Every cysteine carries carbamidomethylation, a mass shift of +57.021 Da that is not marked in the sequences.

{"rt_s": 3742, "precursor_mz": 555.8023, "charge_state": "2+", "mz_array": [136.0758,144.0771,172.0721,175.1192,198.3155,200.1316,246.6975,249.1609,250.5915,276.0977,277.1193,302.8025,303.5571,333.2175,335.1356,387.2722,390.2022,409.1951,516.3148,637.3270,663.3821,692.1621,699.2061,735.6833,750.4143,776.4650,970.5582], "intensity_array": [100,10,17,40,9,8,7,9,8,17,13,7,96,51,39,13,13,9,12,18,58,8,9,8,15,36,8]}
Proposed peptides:
* NGYLFELVR, 0.99
Modifications: none | Intensity explained: 55% | Backbone bonds with an ion: 6 of 8 | Taxon: Equus caballus | Termini: one end was not made by the enzyme | Order not fixed by the main ion series: N1-G2, L7-V8
Annotation: immonium Y 136.0758, a2 144.0771, b2 172.0721, y1 175.1192, int. FE 277.1193, b3 335.1356, y3 387.2722, int. LFE 390.2022, y4 516.3148, y5 663.3821, y6 776.4650

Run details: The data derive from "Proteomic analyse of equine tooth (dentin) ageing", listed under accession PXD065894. The sample was sourced from Equus caballus. Sample details: material: dentin. The protease here was trypsin. Data acquired on Q Exactive HF.